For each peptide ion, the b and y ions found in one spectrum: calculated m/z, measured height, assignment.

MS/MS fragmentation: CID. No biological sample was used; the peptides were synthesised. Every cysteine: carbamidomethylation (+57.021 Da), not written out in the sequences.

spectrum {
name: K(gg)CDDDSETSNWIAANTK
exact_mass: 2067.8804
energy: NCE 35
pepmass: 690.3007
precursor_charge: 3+
            mz    abundance %     annotation
--------------------------------------------
       217.124              1           y4++
       248.160              8            y2+
       317.118              1           b4++
       362.203             24            y3+
       402.224              4           y7++
       403.176              3            b2+
       418.148              3           b6++
       433.241             39            y4+
       459.246              7           y8++
       482.669              4           b7++
       502.762              7           y9++
       504.278             94            y5+
       518.203              5            b3+
       533.193             15           b8++
       553.285             10          y10++
       576.709             11           b9++
       617.362            100            y6+
       633.230             17            b4+
       633.731             30          b10++
       661.323              8          y12++
       718.836             31          y13++
       726.770             69          b11++
       748.257              5            b5+
       776.350              3          y14++
       783.312             73          b12++
       803.441             32            y7+
       818.831             50          b13++
       833.863              3          y15++
       835.289              4            b6+
       854.349             45          b14++
       911.371             20          b15++
       913.879              1          y16++
       917.484             18            y8+
       961.895              7          b16++
       964.331             16            b7+
      1004.516              8            y9+
      1065.379              5            b8+
      1105.564              3           y10+
      1152.411              4            b9+
      1266.454              5           b10+
}

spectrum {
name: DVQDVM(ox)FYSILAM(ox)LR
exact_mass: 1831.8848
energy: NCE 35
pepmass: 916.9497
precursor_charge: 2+
            mz    abundance %     annotation
--------------------------------------------
       288.203             12            y2+
       343.161              8            b3+
       435.238             40            y3+
       458.188             24            b4+
       506.276             89            y4+
       557.257             29            b5+
       619.360             97            y5+
       638.825              1          y10++
       688.359              3          y11++
       704.292             21            b6+
       732.444             37            y6+
       809.902             90          y13++
       819.476             92            y7+
       851.360             34            b7+
       859.436              4          y14++
       982.539             52            y8+
      1014.424             44            b8+
      1101.456             19            b9+
      1129.607             49            y9+
      1214.540             24           b10+
      1276.643            100           y10+
      1327.624             54           b11+
      1375.711             18           y11+
      1398.661             27           b12+
      1490.738             17           y12+
      1545.696             20           b13+
      1658.780             19           b14+
}

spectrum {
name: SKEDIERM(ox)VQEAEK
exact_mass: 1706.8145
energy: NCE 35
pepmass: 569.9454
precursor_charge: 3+
            mz    abundance %     annotation
--------------------------------------------
       216.134              5            b2+
       345.177              2            b3+
       347.193              3            y3+
       460.204              4            b4+
       476.235              1            y4+
       503.753              3           y8++
       552.771              4           b9++
       604.294              1            y5+
       616.801              1          b10++
       624.816             10          y10++
       681.322              4          b11++
       682.330             24          y11++
       702.330              1            b6+
       703.362              1            y6+
       716.840              4          b12++
       746.851            100          y12++
       781.362              7          b13++
}

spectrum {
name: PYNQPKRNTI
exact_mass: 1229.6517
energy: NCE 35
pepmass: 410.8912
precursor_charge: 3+
            mz    abundance %     annotation
--------------------------------------------
       233.150             11            y2+
       261.123              3            b2+
       364.690              4           b6++
       375.166              1            b3+
       428.754              2           y7++
       485.775             35           y8++
       499.762              2           b8++
       503.294              4            y4+
       550.286              3           b9++
       567.307            100           y9++
       728.441              6            y6+
}

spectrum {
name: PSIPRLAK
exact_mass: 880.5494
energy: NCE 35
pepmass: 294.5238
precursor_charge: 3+
            mz    abundance %     annotation
--------------------------------------------
       147.113              8            y1+
       185.092              9            b2+
       218.150              1            y2+
       276.169              8           b5++
       298.176              2            b3+
       331.234              2            y3+
       332.711              5           b6++
       349.240             28           y6++
       368.229             14           b7++
       392.756            100           y7++
       551.330              2            b5+
       584.388             10            y5+
}

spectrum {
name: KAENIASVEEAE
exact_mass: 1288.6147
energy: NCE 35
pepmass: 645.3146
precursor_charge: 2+
            mz    abundance %     annotation
--------------------------------------------
       219.098             16            y2+
       314.177              2           b6++
       329.182              4            b3+
       348.140              8            y3+
       357.693              3           b7++
       407.227              2           b8++
       443.225             10            b4+
       471.748              6           b9++
       477.183             30            y4+
       536.269             36          b10++
       556.309             53            b5+
       571.788             94          b11++
       576.251             20            y5+
       627.346            100            b6+
       663.283             26            y6+
       714.378             29            b7+
       734.320             37            y7+
       813.446             81            b8+
       847.404              6            y8+
       942.489             37            b9+
       961.447              4            y9+
      1071.532             56           b10+
      1090.490              1           y10+
      1142.569             35           b11+
}

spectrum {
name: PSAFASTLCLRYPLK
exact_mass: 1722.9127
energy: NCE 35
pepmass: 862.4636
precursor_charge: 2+
            mz    abundance %     annotation
--------------------------------------------
       256.129              4            b3+
       357.250             13            y3+
       403.198             13            b4+
       474.235             25            b5+
       475.268              2           y7++
       520.313             15            y4+
       561.267             21            b6+
       582.334              2           y9++
       602.811              4          b11++
       625.850              2          y10++
       661.368              4          y11++
       662.314             17            b7+
       676.414             23            y5+
       684.342              6          b12++
       732.869             11          b13++
       734.903             21          y12++
       770.421             21          y13++
       775.398            100            b8+
       789.498             30            y6+
       813.937             19          y14++
       935.429              2            b9+
       949.529             36            y7+
      1048.513              2           b10+
      1062.613             28            y8+
      1163.661             23            y9+
      1204.614             26           b11+
      1250.693             40           y10+
      1321.730             25           y11+
      1367.678             28           b12+
      1468.798              6           y12+
      1577.814              6           b14+
}

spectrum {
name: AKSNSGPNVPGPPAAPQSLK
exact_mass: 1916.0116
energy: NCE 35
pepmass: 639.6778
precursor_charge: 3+
            mz    abundance %     annotation
--------------------------------------------
       406.237              2           y8++
       428.220              5           b9++
       454.764             19           y9++
       476.746              1          b10++
       505.257              2          b11++
       531.801            100          y11++
       545.268              5            b6+
       553.783              3          b12++
       572.340              3            y5+
       581.335              3          y12++
       673.347              1          b15++
       686.883              2          y14++
       714.414              1            y7+
       715.394              2          y15++
       756.363              3            b8+
       811.467             10            y8+
       855.432             36            b9+
       859.447              1          y18++
       908.520              5            y9+
       965.541              5           y10+
      1009.506              7           b11+
      1062.594              9           y11+
}

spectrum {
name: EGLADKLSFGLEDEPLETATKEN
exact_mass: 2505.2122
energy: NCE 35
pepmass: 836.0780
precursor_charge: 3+
            mz    abundance %     annotation
--------------------------------------------
       262.103              4            y2+
       281.645              3           y5++
       300.155              3            b3+
       371.193              2            b4+
       390.198             15            y3+
       481.253              3           b9++
       486.219              5            b5+
       491.246             22            y4+
       501.759             29           y9++
       509.764              5          b10++
       562.283             20            y5+
       566.306              8          b11++
       614.314              6            b6+
       623.794              5          y11++
       630.827             10          b12++
       663.331             45            y6+
       688.341             27          b13++
       727.398             11            b7+
       744.857             17          y13++
       752.862             67          b14++
       773.368             13          y14++
       792.373             79            y7+
       801.388              9          b15++
       814.430             23            b8+
       846.902              2          y15++
       857.930              7          b16++
       890.418             15          y16++
       905.457              7            y8+
       922.452             41          b17++
       946.960              4          y17++
       961.499             12            b9+
       972.975             25          b18++
      1002.510             65            y9+
      1008.494             31          b19++
      1011.007              6          y18++
      1018.520              9           b10+
      1059.018             56          b20++
      1068.521              9          y19++
      1104.039             13          y20++
      1123.065             64          b21++
      1131.604             19           b11+
      1160.581              2          y21++
      1187.587            100          b22++
      1189.092             75          y22++
      1246.580              9           y11+
      1260.647              7           b12+
      1375.674             10           b13+
      1488.706              4           y13+
      1504.717             18           b14+
}

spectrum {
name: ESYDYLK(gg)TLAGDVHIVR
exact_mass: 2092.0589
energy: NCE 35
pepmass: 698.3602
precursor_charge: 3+
            mz    abundance %     annotation
--------------------------------------------
       217.082              1            b2+
       262.669              9           y4++
       274.187             13            y2+
       312.203             31           y5++
       369.716              7           y6++
       387.271             25            y3+
       398.227             44           y7++
       433.746             75           y8++
       490.288             29           y9++
       495.172              3            b4+
       507.232              1           b7++
       524.330             46            y4+
       540.812            100          y10++
       614.298              7           b9++
       623.399             26            y5+
       649.817             16          b10++
       658.235             18            b5+
       661.881             88          y11++
       678.328             10          b11++
       718.423             76          y12++
       735.841              6          b12++
       738.426             17            y6+
       771.320             14            b6+
       785.375              9          b13++
       795.447             95            y7+
       799.954             97          y13++
       853.905              5          b14++
       857.468             53          y14++
       866.484             84            y8+
       910.447              9          b15++
       938.999             16          y15++
       959.981              9          b16++
       979.568              8            y9+
       982.515              8          y16++
      1013.457              5            b7+
      1080.616             11           y10+
      1114.505              4            b8+
      1227.589              3            b9+
      1298.626              2           b10+
      1355.648              1           b11+
      1435.838              1           y12+
      1470.675              2           b12+
}

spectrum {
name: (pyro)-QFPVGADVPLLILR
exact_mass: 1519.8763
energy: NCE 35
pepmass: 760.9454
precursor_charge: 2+
            mz    abundance %     annotation
--------------------------------------------
       288.203             24            y2+
       356.160              5            b3+
       401.287             20            y3+
       455.229             13            b4+
       512.250             26            b5+
       514.371              6            y4+
       583.287             34            b6+
       627.455             12            y5+
       631.895            100          y12++
       698.314             26            b7+
       705.429              2          y13++
       724.508             89            y6+
       797.383             52            b8+
       823.576             20            y7+
       938.603             53            y8+
      1007.520              4           b10+
      1009.640              7            y9+
      1066.662             18           y10+
      1120.604             15           b11+
      1165.730              2           y11+
      1233.688             28           b12+
      1346.772              6           b13+
}

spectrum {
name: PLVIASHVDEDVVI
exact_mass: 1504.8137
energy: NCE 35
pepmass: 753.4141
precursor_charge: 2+
            mz    abundance %     annotation
--------------------------------------------
       231.170              3            y2+
       588.798             34          b11++
       638.333            100          b12++
       687.867             58          b13++
       689.335              2            y6+
       718.425              1            b7+
       817.493              2            b8+
       932.520              2            b9+
      1061.563              4           b10+
      1176.589             12           b11+
      1275.658             27           b12+
      1374.726              1           b13+
}

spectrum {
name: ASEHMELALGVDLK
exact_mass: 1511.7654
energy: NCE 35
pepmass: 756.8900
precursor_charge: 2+
            mz    abundance %     annotation
--------------------------------------------
       260.197             15            y2+
       358.221              1           y7++
       375.224             10            y3+
       425.178              9            b4+
       474.292              3            y4+
       520.247              1          b10++
       531.314             25            y5+
       544.805              1          y10++
       556.218             18            b5+
       569.782              3          b11++
       613.334             40          y11++
       627.295            100          b12++
       644.398             21            y6+
       677.855              9          y12++
       685.261             56            b6+
       715.435             29            y7+
       721.371             12          y13++
       798.345             18            b7+
       828.519             25            y8+
       869.382             25            b8+
       957.562             43            y9+
       982.466             31            b9+
      1039.488             12           b10+
      1088.602             47           y10+
      1138.556             22           b11+
      1225.661              5           y11+
      1253.583             35           b12+
      1366.667             11           b13+
}